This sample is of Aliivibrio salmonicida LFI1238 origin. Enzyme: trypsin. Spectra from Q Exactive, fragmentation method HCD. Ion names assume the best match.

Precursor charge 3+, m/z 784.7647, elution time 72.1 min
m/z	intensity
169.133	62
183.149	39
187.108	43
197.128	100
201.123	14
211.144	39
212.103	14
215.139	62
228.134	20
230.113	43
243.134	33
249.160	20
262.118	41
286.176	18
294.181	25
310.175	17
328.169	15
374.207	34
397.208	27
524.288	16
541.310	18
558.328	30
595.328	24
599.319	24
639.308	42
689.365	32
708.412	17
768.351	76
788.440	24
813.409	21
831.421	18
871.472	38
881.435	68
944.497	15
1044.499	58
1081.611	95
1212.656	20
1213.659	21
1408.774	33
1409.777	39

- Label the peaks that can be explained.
  y2 +FK 294.181; y3(2+) +V 197.128; y4 +M 524.288; y5 +A 595.328; y6 +I 708.412; y7 +Y 871.472; y9 +PL 1081.611; y9(2+) 541.310; y10 +M 1212.656; y12 +PV 1408.774; b2 +SV 187.108; b3 +V 286.176; b9 831.421; b10 +I 944.497; y14-17(2+) 788.440; b9-18 813.409; int. PVM 328.169; int. PLY 374.207; int. PLYIA 558.328; int. PLYIAM 689.365; y10+i 1213.659; y12+i 1409.777

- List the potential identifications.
  SVVTQASSAIPVMPLYIAMVFK
ID confidence: confident
Close rivals: n/a
Likely interfering peptide: ELFNLEWFTQYIENQSYK [z=3] - b2 243.134; y2 310.175; y3 397.208; y5 639.308; y6 768.351; y7 881.435; y8 1044.499